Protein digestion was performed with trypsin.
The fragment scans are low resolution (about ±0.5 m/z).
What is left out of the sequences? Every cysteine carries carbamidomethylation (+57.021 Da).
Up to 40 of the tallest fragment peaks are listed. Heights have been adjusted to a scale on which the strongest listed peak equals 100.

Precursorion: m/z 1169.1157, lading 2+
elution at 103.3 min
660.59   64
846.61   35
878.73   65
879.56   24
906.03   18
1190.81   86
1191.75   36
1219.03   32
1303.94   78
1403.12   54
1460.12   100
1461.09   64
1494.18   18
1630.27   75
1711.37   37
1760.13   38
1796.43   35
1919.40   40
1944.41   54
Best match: VSHALAEGLGVIACIGEKLDER, 0.90
Modifications: only the fixed ones; Calculated mass: 2336.2158 Da; Precursor error: +0.4 ppm; Explained intensity: 79%; Backbone bonds with an ion: 9 of 21; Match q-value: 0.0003; Neutral mass: 2336.217 Da; Residues whose order the peaks leave open: V1-E7, G8-L9, C14-I15, G16-E17, K18-L19, D20-R22
Interpreted peaks: 660.59 -> y(5), 846.61 -> y(7), 878.73 -> b(9), 879.56 -> b(9) iso1, 1190.81 -> y(10), 1191.75 -> y(10) iso1, 1219.03 -> b(13), 1303.94 -> y(11), 1403.12 -> y(12), 1460.12 -> y(13), 1461.09 -> y(13) iso1, 1630.27 -> y(15), 1919.40 -> b(19)